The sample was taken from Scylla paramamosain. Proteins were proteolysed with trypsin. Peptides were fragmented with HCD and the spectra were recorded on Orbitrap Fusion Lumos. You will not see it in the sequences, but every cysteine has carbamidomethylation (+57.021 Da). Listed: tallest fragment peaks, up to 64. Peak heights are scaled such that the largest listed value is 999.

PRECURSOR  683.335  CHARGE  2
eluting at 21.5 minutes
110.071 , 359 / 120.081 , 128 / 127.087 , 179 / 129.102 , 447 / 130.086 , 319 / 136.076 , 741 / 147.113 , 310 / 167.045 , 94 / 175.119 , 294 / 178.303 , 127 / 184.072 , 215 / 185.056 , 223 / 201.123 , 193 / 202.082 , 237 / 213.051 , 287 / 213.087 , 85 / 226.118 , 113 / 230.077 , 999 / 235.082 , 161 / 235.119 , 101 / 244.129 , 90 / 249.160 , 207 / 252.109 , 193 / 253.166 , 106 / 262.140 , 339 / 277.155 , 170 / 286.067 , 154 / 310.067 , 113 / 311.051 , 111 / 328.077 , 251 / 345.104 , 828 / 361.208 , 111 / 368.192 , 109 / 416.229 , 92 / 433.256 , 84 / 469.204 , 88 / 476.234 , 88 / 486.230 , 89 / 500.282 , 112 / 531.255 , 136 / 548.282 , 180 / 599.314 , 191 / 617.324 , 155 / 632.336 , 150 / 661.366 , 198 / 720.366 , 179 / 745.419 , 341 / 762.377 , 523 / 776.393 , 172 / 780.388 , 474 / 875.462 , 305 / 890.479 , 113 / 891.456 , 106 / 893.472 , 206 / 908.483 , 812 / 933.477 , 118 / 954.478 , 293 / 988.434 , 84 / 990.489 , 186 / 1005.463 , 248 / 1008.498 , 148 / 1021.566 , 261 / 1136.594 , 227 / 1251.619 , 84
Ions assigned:
* 230.077 = b2
* 345.104 = b3
* 908.483 = y7
* 136.076 = immonium Y
* 129.102 = y1-H2O
* 745.419 = y6
* 262.140 = y2
* 130.086 = y1-NH3
* 147.113 = y1
* 213.051 = b2-NH3
* 1021.566 = y8
* 328.077 = b3-NH3
* 1005.463 = b8
* 202.082 = a2
* 1136.594 = y9
* 249.160 = internal IY-CO
* 548.282 = internal YLRD
* 277.155 = internal IY
* 632.336 = y5
* 890.479 = y7-H2O
* 361.208 = y3
* 891.456 = y7-NH3
* 244.129 = y2-H2O
* 486.230 = internal RDVD
* 476.234 = y4
* 1251.619 = y10
* 433.256 = internal YLR
* 988.434 = b8-NH3
Ranking:
- NDDIYLRDVDK, almost certain, 99%
Theoretical neutral mass: 1364.6572 Da
Share of listed intensity explained: 55%
Bond coverage: 10 of 10
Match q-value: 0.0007
Source protein: Cryptocyanin (O3P69_003807, A0AAW0UFM7)
Position in protein: 313-323
Species: Scylla paramamosain
Measured neutral mass: 1364.655 Da